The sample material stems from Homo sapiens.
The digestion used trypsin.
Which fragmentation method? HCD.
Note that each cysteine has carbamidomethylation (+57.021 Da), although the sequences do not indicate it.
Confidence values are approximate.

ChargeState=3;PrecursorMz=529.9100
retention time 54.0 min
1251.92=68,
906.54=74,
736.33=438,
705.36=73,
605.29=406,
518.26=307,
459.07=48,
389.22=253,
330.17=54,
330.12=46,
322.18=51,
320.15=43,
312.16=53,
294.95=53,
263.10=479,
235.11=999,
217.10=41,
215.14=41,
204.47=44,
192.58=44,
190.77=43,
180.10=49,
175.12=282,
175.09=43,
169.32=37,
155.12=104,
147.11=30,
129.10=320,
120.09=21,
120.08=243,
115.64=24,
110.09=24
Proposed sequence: DFLTDLM[+15.9949]MSEVDR [fairly confident]
Modified residues: oxidation on M7
Molecular formula: C66H106N16O25S2
Share of listed intensity explained: 74%
Bonds covered: 6 of 12
Source protein: Disabled homolog 2-interacting protein (DAB2IP, Q5VWQ8)
Protein positions: 391-403
Taxon: Homo sapiens
Stretches of unproven order: D1-F2, L3-M7, V11-D12
Peak annotations: 175.12 = y1 +R | 389.22 = y3 +VD | 518.26 = y4 +E | 605.29 = y5 +S | 736.33 = y6 +M | 263.10 = b2 +DF | 235.11 = a2 | 215.14 = LT internal | 312.16 = LTD-H2O internal | 330.17 = LTD internal | 120.08 = imm F